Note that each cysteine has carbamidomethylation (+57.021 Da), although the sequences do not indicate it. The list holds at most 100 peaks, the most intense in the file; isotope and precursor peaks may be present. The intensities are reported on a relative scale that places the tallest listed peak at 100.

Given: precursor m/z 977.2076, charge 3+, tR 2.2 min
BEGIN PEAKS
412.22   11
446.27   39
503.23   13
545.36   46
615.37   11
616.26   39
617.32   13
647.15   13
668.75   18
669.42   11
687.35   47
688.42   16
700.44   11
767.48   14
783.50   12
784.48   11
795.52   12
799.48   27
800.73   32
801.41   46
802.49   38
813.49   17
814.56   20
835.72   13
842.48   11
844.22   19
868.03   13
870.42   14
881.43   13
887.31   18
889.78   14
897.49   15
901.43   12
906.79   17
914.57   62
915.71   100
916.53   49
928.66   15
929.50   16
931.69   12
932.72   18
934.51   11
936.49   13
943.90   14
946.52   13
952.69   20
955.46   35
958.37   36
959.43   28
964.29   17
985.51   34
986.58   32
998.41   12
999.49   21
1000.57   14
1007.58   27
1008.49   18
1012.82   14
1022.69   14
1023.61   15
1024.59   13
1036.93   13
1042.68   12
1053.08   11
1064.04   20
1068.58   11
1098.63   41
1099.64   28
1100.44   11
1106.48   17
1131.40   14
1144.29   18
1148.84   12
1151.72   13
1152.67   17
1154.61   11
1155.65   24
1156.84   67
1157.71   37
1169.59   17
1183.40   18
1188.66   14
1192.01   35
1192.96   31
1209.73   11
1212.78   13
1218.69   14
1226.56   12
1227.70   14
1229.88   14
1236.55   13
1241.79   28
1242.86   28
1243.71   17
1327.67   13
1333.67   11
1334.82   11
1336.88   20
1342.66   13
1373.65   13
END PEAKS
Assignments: {"446.27": "y4", "545.36": "y5", "616.26": "y6", "687.35": "y7", "801.41": "y8", "914.57": "y9", "985.51": "y10", "1098.63": "y11", "615.37": "b6", "1242.86": "b24^2", "897.49": "y9-NH3", "799.48": "a8", "617.32": "y6 iso1", "688.42": "y7 iso1", "1099.64": "y11 iso1"}
Best candidate: ISEITAVINSISFQTNILALNAAVEAAR [highly likely, 90%]
Molecular formula: C129H217N35O42 | Calculated mass: 2928.5920 Da | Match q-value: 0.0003 | Precursor neutral mass: 2928.601 Da

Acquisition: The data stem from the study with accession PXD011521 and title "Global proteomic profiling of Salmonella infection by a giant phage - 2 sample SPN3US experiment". Digestion: trypsin. Instrument: LTQ Orbitrap Velos. The fragment scans are low resolution (about ±0.5 m/z).